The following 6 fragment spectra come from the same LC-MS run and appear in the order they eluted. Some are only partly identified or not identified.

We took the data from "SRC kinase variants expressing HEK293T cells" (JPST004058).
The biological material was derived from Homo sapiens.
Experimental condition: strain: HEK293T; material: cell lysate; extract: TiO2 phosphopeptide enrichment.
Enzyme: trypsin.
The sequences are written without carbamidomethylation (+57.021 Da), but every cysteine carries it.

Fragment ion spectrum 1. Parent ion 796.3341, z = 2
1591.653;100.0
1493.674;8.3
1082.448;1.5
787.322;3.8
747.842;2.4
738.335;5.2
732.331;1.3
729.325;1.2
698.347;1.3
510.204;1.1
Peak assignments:
| m/z | ion |
|---|---|
| 1082.448 | y10 |
| 510.204 | b4 |
| 787.322 | parent-H2O++ |
| 1591.653 | parent |
Sequence: VRSS(+79.97)PSGNTQSS(+79.97)PK
Reliability: 25%
Close rivals: VRSS(+79.97)PSGNTQS(+79.97)SPK, 10%; VRS(+79.97)SPSGNTQSS(+79.97)PK, 5%; VRSS(+79.97)PS(+79.97)GNTQSSPK, 5%

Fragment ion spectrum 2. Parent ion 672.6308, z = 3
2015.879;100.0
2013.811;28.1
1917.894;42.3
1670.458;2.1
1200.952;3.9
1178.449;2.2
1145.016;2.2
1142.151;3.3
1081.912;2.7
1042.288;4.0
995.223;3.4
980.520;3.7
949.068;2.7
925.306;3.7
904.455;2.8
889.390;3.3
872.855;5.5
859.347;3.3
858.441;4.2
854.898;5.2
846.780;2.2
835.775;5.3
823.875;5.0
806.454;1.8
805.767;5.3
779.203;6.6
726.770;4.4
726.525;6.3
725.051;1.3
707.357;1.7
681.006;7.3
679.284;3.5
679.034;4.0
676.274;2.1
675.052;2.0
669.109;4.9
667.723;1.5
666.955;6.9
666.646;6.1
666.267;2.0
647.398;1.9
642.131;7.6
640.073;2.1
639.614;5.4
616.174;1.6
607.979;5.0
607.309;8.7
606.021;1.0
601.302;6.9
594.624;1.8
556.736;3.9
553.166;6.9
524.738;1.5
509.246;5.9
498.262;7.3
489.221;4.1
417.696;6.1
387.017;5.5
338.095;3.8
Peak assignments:
| m/z | ion |
|---|---|
| 498.262 | y4 |
| 679.284 | y5 |
| 889.390 | y14++ |
| 556.736 | b9++ |
| 872.855 | b14++ |
| 806.454 | y7-H3PO4 |
| 823.875 | b14-H3PO4++ |
| 666.955 | parent-NH3+++ |
| 2015.879 | parent |
Sequence: HTTENKPHS(+79.97)PKT(+79.97)PEPR
Reliability: 85%

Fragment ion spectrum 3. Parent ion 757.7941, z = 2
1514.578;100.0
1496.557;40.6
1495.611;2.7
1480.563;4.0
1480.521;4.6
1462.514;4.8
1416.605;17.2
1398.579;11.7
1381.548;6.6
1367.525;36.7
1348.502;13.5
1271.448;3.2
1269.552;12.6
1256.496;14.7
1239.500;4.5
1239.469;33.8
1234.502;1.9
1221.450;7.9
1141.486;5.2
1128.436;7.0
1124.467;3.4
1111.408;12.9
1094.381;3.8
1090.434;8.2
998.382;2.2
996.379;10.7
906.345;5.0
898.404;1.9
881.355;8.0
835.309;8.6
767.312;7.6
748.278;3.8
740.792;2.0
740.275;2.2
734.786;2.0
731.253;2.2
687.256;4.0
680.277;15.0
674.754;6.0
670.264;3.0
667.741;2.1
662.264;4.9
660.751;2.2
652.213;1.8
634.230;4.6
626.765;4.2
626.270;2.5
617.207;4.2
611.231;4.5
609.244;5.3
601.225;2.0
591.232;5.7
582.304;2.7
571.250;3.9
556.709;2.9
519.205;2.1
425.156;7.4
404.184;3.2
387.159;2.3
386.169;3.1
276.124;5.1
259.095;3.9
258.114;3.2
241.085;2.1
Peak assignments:
| m/z | ion |
|---|---|
| 276.124 | y2 |
| 404.184 | y3 |
| 519.205 | y4 |
| 634.230 | y5 |
| 748.278 | y6 |
| 835.309 | y7 |
| 906.345 | y8 |
| 1090.434 | y10 |
| 1271.448 | y11 |
| 425.156 | b3 |
| 609.244 | b5 |
| 680.277 | b6 |
| 767.312 | b7 |
| 881.355 | b8 |
| 996.379 | b9 |
| 1111.408 | b10 |
| 1239.469 | b11 |
| 1367.525 | b12 |
| 258.114 | y2-H2O |
| 259.095 | y2-NH3 |
| 386.169 | y3-H2O |
| 617.207 | y5-NH3 |
| 731.253 | y6-NH3 |
| 591.232 | b5-H2O |
| 582.304 | b6-H3PO4 |
| 662.264 | b6-H2O |
| 898.404 | b9-H3PO4 |
| 1094.381 | b10-NH3 |
| 1141.486 | b11-H3PO4 |
| 1221.450 | b11-H2O |
| 571.250 | b11-H3PO4++ |
| 611.231 | b11-H2O++ |
| 1269.552 | b12-H3PO4 |
| 1514.578 | parent |
Sequence: SRT(+79.97)PSASNDDQQE
Reliability: 90%
Close rivals: S(+79.97)RTPSASNDDQQE, 10%

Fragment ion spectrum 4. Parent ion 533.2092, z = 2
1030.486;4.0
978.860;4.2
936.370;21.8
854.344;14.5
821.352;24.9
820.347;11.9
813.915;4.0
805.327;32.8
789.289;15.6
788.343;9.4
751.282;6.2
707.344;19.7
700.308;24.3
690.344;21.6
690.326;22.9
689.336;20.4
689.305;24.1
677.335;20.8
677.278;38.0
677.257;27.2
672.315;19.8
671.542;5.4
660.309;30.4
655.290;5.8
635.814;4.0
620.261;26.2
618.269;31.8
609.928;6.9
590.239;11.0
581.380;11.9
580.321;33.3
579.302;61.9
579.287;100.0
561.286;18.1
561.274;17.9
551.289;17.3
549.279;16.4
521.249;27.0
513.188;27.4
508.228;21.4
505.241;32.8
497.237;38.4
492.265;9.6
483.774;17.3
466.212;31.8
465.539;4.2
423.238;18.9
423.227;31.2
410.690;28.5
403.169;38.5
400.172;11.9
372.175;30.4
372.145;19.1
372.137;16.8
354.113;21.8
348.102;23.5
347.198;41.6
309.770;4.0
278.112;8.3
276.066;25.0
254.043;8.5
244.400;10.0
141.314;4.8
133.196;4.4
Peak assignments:
| m/z | ion |
|---|---|
| 423.238 | y3 |
| 590.239 | y4 |
| 677.278 | y5 |
| 805.327 | y6 |
| 403.169 | y6++ |
| 936.370 | y7 |
| 492.265 | y4-H3PO4 |
| 579.287 | y5-H3PO4 |
| 707.344 | y6-H3PO4 |
Sequence: EMQSS(+79.97)FTR
Reliability: 90%

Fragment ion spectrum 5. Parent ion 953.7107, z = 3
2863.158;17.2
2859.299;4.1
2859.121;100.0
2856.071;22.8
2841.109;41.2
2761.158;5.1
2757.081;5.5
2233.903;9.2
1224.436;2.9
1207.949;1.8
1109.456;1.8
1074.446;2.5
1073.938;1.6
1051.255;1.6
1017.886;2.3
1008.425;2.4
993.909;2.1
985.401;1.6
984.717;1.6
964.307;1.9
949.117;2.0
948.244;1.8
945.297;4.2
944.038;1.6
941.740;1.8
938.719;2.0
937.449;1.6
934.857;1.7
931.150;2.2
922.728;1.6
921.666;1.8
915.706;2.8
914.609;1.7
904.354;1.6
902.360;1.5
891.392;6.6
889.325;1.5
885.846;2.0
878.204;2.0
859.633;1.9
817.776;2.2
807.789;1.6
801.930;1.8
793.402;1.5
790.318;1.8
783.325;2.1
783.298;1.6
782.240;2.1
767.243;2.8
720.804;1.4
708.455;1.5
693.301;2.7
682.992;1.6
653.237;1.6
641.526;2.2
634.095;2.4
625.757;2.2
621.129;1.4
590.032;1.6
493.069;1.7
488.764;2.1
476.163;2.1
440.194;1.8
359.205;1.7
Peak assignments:
| m/z | ion |
|---|---|
| 359.205 | y3 |
| 693.301 | y6 |
| 1008.425 | y9 |
| 625.757 | y11++ |
| 783.325 | y14++ |
| 902.360 | y16++ |
| 1073.938 | y19++ |
| 2233.903 | y20 |
| 790.318 | y7-NH3 |
| 1017.886 | b18-H2O++ |
| 2859.121 | parent |
| 1074.446 | y19++ iso1 |
Sequence: ETDS(+79.97)LSDEVTHNSNQNNSNCSSPSR
Reliability: 50%
Close rivals: ET(+79.97)DSLSDEVTHNSNQNNSNCSSPSR, 25%; ETDSLS(+79.97)DEVTHNSNQNNSNCSSPSR, 10%

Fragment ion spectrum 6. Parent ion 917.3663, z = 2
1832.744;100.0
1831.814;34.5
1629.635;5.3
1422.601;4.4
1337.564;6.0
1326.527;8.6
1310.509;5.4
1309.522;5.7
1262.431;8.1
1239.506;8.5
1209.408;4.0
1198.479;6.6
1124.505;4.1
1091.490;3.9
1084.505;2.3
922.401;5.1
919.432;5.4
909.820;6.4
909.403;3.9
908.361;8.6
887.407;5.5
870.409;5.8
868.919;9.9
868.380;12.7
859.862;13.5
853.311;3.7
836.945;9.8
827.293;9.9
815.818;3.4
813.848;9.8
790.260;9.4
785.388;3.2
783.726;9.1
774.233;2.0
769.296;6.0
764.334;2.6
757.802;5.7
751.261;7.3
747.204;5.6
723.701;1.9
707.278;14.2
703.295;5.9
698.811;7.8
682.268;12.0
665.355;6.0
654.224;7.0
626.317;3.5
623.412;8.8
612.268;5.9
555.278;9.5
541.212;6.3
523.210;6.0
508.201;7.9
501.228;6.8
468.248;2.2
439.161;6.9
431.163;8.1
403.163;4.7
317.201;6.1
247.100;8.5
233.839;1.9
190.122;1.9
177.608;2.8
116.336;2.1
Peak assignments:
| m/z | ion |
|---|---|
| 468.248 | y4 |
| 555.278 | y5 |
| 626.317 | y6 |
| 1239.506 | y12 |
| 1326.527 | y13 |
| 707.278 | y14++ |
| 757.802 | y15++ |
| 1629.635 | y16 |
| 508.201 | b5 |
| 682.268 | b7 |
| 769.296 | b8 |
| 403.163 | b4-H2O |
| 1262.431 | b13-NH3 |
| 868.380 | parent-H3PO4++ |
| 908.361 | parent-H2O++ |
Sequence: GFDTSSSSSNS(+79.97)AASSSFK
Reliability: 40%
Close rivals: GFDTSSSSS(+79.97)NSAASSSFK, 35%; GFDTSSSS(+79.97)SNSAASSSFK, 15%